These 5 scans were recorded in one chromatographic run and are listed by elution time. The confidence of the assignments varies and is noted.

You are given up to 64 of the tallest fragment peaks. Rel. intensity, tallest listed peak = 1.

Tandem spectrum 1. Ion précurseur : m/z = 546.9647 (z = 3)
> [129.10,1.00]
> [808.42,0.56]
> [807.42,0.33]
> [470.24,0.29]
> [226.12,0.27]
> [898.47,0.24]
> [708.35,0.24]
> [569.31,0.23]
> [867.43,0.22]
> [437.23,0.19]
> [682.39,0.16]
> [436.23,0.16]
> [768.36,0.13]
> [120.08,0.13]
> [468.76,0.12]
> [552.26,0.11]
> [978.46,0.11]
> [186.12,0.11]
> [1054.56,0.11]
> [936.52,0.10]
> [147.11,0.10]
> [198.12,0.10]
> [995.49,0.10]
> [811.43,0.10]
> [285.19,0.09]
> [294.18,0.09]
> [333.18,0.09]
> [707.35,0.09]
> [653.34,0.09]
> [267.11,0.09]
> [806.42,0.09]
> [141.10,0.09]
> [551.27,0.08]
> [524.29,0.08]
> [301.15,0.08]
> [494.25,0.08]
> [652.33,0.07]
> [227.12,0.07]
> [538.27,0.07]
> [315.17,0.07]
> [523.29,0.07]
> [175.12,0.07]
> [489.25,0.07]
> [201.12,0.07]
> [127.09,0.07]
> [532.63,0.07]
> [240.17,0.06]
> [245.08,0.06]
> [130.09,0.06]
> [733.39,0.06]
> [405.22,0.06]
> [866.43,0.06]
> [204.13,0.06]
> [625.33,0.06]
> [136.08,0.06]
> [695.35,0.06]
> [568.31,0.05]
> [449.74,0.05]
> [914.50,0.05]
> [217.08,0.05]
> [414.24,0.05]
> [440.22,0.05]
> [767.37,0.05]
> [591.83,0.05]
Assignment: no peptide assigned

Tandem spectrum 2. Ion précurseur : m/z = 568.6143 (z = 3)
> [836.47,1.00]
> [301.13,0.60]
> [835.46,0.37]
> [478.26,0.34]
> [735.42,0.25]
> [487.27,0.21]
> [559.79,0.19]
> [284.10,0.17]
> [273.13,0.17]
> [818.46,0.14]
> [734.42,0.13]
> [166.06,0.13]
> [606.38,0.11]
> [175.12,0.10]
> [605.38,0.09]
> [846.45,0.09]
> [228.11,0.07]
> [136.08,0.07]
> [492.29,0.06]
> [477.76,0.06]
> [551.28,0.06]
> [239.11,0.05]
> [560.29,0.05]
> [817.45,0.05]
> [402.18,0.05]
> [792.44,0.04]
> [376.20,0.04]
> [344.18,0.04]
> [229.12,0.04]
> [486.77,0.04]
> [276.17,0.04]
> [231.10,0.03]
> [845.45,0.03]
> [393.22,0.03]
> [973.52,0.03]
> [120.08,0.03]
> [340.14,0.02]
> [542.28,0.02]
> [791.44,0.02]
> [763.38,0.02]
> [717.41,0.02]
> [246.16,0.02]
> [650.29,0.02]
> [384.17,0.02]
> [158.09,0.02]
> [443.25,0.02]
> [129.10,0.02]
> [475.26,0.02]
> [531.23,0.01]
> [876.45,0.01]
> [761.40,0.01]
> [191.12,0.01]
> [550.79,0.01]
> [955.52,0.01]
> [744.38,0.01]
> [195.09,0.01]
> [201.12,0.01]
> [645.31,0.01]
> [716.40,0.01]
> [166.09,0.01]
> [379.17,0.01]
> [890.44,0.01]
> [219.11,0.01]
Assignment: NPVHN(deam)GHALLMQDTR (tentative) or N(deam)PVHNGHALLMQDTR (speculative)
Localization is not certain.
Annotated peaks, taking the likeliest candidate:
> [836.47,1.00] ?
> [301.13,0.60] ?
> [835.46,0.37] ?
> [478.26,0.34] ?
> [735.42,0.25] ?
> [487.27,0.21] ?
> [559.79,0.19] ?
> [284.10,0.17] ?
> [273.13,0.17] ?
> [818.46,0.14] ?
> [734.42,0.13] ?
> [166.06,0.13] ?
> [606.38,0.11] ?
> [175.12,0.10] y1
> [605.38,0.09] ?
> [846.45,0.09] ?
> [228.11,0.07] ?
> [136.08,0.07] ?
> [492.29,0.06] ?
> [477.76,0.06] ?
> [551.28,0.06] ?
> [239.11,0.05] ?
> [560.29,0.05] ?
> [817.45,0.05] ?
> [402.18,0.05] ?
> [792.44,0.04] ?
> [376.20,0.04] ?
> [344.18,0.04] ?
> [229.12,0.04] ?
> [486.77,0.04] ?
> [276.17,0.04] y2
> [231.10,0.03] ?
> [845.45,0.03] ?
> [393.22,0.03] ?
> [973.52,0.03] ?
> [120.08,0.03] ?
> [340.14,0.02] ?
> [542.28,0.02] ?
> [791.44,0.02] ?
> [763.38,0.02] y6
> [717.41,0.02] ?
> [246.16,0.02] ?
> [650.29,0.02] y5
> [384.17,0.02] ?
> [158.09,0.02] y1-NH3
> [443.25,0.02] ?
> [129.10,0.02] ?
> [475.26,0.02] ?
> [531.23,0.01] ?
> [876.45,0.01] y7
> [761.40,0.01] ?
> [191.12,0.01] ?
> [550.79,0.01] ?
> [955.52,0.01] ?
> [744.38,0.01] ?
> [195.09,0.01] ?
> [201.12,0.01] ?
> [645.31,0.01] ?
> [716.40,0.01] ?
> [166.09,0.01] ?
> [379.17,0.01] b7++
> [890.44,0.01] ?
> [219.11,0.01] ?

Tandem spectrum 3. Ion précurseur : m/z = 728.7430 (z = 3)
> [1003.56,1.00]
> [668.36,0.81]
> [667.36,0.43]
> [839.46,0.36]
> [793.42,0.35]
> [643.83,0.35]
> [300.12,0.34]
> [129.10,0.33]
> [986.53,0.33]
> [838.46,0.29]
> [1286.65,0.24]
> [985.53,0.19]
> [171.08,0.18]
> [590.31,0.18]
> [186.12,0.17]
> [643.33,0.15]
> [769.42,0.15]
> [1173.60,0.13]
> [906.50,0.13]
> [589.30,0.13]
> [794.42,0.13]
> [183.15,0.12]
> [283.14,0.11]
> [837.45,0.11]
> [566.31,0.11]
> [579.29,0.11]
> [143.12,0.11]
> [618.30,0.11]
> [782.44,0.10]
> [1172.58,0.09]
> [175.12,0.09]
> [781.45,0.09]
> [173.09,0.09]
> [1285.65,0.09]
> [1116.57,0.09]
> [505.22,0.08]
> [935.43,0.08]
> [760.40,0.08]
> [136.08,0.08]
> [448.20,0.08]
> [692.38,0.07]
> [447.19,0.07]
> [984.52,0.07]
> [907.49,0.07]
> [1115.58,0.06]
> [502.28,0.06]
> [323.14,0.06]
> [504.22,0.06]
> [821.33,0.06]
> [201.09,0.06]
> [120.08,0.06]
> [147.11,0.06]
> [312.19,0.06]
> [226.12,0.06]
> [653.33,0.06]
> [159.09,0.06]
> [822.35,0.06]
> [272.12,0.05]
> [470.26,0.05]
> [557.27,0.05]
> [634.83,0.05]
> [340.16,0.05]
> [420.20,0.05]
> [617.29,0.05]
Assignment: AENGK(cam)LVINGKPITIFQER (fair)
Annotated peaks:
> [1003.56,1.00] y8
> [668.36,0.81] ?
> [667.36,0.43] ?
> [839.46,0.36] ?
> [793.42,0.35] y6
> [643.83,0.35] ?
> [300.12,0.34] ?
> [129.10,0.33] ?
> [986.53,0.33] y8-NH3
> [838.46,0.29] ?
> [1286.65,0.24] ?
> [985.53,0.19] ?
> [171.08,0.18] ?
> [590.31,0.18] ?
> [186.12,0.17] ?
> [643.33,0.15] ?
> [769.42,0.15] b7
> [1173.60,0.13] ?
> [906.50,0.13] y7
> [589.30,0.13] ?
> [794.42,0.13] ?
> [183.15,0.12] ?
> [283.14,0.11] ?
> [837.45,0.11] ?
> [566.31,0.11] ?
> [579.29,0.11] y4
> [143.12,0.11] ?
> [618.30,0.11] ?
> [782.44,0.10] ?
> [1172.58,0.09] ?
> [175.12,0.09] y1
> [781.45,0.09] ?
> [173.09,0.09] a2
> [1285.65,0.09] ?
> [1116.57,0.09] ?
> [505.22,0.08] ?
> [935.43,0.08] ?
> [760.40,0.08] ?
> [136.08,0.08] ?
> [448.20,0.08] ?
> [692.38,0.07] y5
> [447.19,0.07] ?
> [984.52,0.07] ?
> [907.49,0.07] ?
> [1115.58,0.06] ?
> [502.28,0.06] y8++
> [323.14,0.06] ?
> [504.22,0.06] ?
> [821.33,0.06] ?
> [201.09,0.06] b2
> [120.08,0.06] immonium F
> [147.11,0.06] ?
> [312.19,0.06] ?
> [226.12,0.06] ?
> [653.33,0.06] b6-NH3
> [159.09,0.06] ?
> [822.35,0.06] ?
> [272.12,0.05] ?
> [470.26,0.05] ?
> [557.27,0.05] b5
> [634.83,0.05] ?
> [340.16,0.05] ?
> [420.20,0.05] ?
> [617.29,0.05] ?

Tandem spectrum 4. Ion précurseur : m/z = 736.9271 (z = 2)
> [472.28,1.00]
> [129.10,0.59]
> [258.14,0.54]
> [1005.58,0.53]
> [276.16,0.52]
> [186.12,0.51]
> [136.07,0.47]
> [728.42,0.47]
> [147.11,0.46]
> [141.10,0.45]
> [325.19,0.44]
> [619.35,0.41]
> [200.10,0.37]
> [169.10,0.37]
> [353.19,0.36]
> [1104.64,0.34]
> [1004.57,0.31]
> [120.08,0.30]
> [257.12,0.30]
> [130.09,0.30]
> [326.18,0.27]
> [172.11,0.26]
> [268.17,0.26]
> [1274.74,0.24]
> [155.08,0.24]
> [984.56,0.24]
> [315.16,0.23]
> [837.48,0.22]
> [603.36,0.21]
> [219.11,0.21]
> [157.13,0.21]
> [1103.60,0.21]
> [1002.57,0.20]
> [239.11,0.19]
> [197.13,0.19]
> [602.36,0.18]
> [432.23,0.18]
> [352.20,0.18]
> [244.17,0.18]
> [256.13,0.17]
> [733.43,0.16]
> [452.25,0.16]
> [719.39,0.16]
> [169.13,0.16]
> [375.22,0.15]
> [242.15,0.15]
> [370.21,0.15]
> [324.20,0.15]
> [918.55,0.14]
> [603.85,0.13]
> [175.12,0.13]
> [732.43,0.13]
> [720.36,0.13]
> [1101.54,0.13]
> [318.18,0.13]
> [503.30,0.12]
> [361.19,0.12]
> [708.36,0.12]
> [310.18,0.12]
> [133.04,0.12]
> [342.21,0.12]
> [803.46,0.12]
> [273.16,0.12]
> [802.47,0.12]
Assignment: QAGLVSK(cam)IFPVEK (fair)
Annotated peaks:
> [472.28,1.00] y4
> [129.10,0.59] y1-H2O
> [258.14,0.54] y2-H2O
> [1005.58,0.53] ?
> [276.16,0.52] y2
> [186.12,0.51] ?
> [136.07,0.47] ?
> [728.42,0.47] parent-NH3++
> [147.11,0.46] y1
> [141.10,0.45] ?
> [325.19,0.44] ?
> [619.35,0.41] y5
> [200.10,0.37] b2
> [169.10,0.37] ?
> [353.19,0.36] b4-NH3
> [1104.64,0.34] ?
> [1004.57,0.31] y8
> [120.08,0.30] immonium F
> [257.12,0.30] b3
> [130.09,0.30] y1-NH3
> [326.18,0.27] ?
> [172.11,0.26] a2
> [268.17,0.26] ?
> [1274.74,0.24] ?
> [155.08,0.24] ?
> [984.56,0.24] b9-NH3
> [315.16,0.23] ?
> [837.48,0.22] b8-NH3
> [603.36,0.21] ?
> [219.11,0.21] ?
> [157.13,0.21] ?
> [1103.60,0.21] ?
> [1002.57,0.20] ?
> [239.11,0.19] b3-H2O
> [197.13,0.19] int PV
> [602.36,0.18] ?
> [432.23,0.18] ?
> [352.20,0.18] b4-H2O
> [244.17,0.18] ?
> [256.13,0.17] ?
> [733.43,0.16] ?
> [452.25,0.16] b5-NH3
> [719.39,0.16] ?
> [169.13,0.16] int PV-CO
> [375.22,0.15] y3
> [242.15,0.15] int AGL
> [370.21,0.15] b4
> [324.20,0.15] ?
> [918.55,0.14] ?
> [603.85,0.13] ?
> [175.12,0.13] ?
> [732.43,0.13] y6
> [720.36,0.13] ?
> [1101.54,0.13] ?
> [318.18,0.13] ?
> [503.30,0.12] ?
> [361.19,0.12] ?
> [708.36,0.12] ?
> [310.18,0.12] ?
> [133.04,0.12] ?
> [342.21,0.12] a4
> [803.46,0.12] ?
> [273.16,0.12] int SK(cam)
> [802.47,0.12] ?

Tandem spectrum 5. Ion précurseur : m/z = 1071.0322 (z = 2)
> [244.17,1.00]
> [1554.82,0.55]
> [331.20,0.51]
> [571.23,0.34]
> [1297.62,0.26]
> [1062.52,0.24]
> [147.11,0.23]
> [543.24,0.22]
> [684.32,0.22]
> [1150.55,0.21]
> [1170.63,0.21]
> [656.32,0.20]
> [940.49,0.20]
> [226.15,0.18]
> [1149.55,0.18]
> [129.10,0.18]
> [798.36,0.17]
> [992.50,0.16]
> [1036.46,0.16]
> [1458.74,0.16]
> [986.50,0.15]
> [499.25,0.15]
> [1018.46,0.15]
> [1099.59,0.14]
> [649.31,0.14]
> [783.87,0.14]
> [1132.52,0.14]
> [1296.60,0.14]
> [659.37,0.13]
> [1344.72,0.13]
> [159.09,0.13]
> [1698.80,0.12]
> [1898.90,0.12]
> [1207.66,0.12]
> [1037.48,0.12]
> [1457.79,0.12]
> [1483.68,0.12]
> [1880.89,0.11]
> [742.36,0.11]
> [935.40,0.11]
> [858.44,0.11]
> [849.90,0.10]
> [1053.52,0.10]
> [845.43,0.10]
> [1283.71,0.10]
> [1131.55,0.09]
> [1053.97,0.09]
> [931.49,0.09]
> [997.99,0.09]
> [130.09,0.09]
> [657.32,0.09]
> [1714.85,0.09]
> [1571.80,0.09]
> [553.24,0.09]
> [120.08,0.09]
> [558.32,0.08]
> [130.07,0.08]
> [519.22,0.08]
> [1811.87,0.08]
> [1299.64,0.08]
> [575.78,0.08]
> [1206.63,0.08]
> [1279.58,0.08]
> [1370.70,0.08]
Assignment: FN(deam)GGGHINHTIFWTNLSPK (fair) or FNGGGHIN(deam)HTIFWTNLSPK (speculative)
Localization is not certain.
Annotated peaks, taking the likeliest candidate:
> [244.17,1.00] y2
> [1554.82,0.55] ?
> [331.20,0.51] y3
> [571.23,0.34] b6
> [1297.62,0.26] ?
> [1062.52,0.24] parent-NH3++
> [147.11,0.23] y1
> [543.24,0.22] ?
> [684.32,0.22] b7
> [1150.55,0.21] ?
> [1170.63,0.21] ?
> [656.32,0.20] ?
> [940.49,0.20] ?
> [226.15,0.18] y2-H2O
> [1149.55,0.18] b11
> [129.10,0.18] y1-H2O
> [798.36,0.17] b8
> [992.50,0.16] ?
> [1036.46,0.16] b10
> [1458.74,0.16] ?
> [986.50,0.15] ?
> [499.25,0.15] ?
> [1018.46,0.15] b10-H2O
> [1099.59,0.14] ?
> [649.31,0.14] ?
> [783.87,0.14] b14-NH3++
> [1132.52,0.14] b11-NH3
> [1296.60,0.14] b12
> [659.37,0.13] y6
> [1344.72,0.13] ?
> [159.09,0.13] immonium W
> [1698.80,0.12] ?
> [1898.90,0.12] ?
> [1207.66,0.12] ?
> [1037.48,0.12] ?
> [1457.79,0.12] ?
> [1483.68,0.12] ?
> [1880.89,0.11] b17-NH3
> [742.36,0.11] ?
> [935.40,0.11] b9
> [858.44,0.11] ?
> [849.90,0.10] ?
> [1053.52,0.10] ?
> [845.43,0.10] ?
> [1283.71,0.10] ?
> [1131.55,0.09] b11-H2O
> [1053.97,0.09] ?
> [931.49,0.09] y17-NH3++
> [997.99,0.09] b18++
> [130.09,0.09] y1-NH3
> [657.32,0.09] ?
> [1714.85,0.09] ?
> [1571.80,0.09] ?
> [553.24,0.09] ?
> [120.08,0.09] immonium F
> [558.32,0.08] y5
> [130.07,0.08] ?
> [519.22,0.08] ?
> [1811.87,0.08] ?
> [1299.64,0.08] ?
> [575.78,0.08] ?
> [1206.63,0.08] y10
> [1279.58,0.08] b12-NH3
> [1370.70,0.08] ?

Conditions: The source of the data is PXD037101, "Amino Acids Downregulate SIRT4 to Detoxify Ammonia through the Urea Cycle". Sample: Mus musculus. The study asks how amino acids regulate ammonia removal and shows that SIRT4 removes lysine carbamylation from ornithine transcarbamylase (OTC K307) to inactivate it. These two runs are carbamyl-lysine-enriched peptide analyses of mouse liver, used to screen for carbamylated proteins. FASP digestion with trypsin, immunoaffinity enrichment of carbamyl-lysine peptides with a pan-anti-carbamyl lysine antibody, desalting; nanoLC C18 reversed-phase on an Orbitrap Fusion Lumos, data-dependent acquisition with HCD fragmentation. Conditions of this sample: material: liver; extract: carbamyl-lysine peptide immunoenrichment. The sample was digested using trypsin. Data were collected with HCD fragmentation on Orbitrap Fusion Lumos.